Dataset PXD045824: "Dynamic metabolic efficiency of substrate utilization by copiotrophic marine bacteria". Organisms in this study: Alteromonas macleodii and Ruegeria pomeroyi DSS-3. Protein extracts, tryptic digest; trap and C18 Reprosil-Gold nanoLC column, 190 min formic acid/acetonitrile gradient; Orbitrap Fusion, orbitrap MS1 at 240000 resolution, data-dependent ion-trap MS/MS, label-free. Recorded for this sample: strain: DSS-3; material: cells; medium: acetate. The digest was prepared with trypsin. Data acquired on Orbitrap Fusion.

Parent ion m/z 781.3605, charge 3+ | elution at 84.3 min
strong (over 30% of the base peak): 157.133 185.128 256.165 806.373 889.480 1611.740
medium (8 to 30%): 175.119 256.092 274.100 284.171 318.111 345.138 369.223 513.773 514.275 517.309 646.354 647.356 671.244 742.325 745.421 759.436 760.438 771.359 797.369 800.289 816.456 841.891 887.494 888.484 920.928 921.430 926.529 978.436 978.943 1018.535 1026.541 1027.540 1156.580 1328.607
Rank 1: IAAMDSAAPGEGDDDLLREMHK
Confidence: 90%
Mods: none
Elemental formula: C96H156N28O36S2
Calculated monoisotopic mass: 2341.0678 Da
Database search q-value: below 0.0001
Precursor neutral mass: 2341.060 Da
Order not fixed by the main ion series: I1-A2, S6-A7, P9-D13, L16-M20, H21-K22
Matched peaks: 806.373 y14++, 185.128 b2, 256.165 b3, 1611.740 y14, 157.133 a2, 841.891 y15++, 978.943 y18++ 13C, 797.369 y14-H2O++, 256.092 internal DSA-H2O, 921.430 y17++ 13C, 920.928 y17++, 284.171 y2, 978.436 y18++, 318.111 internal AMD, 345.138 internal DSAA, 274.100 internal DSA, 1156.580 y9, 926.529 y7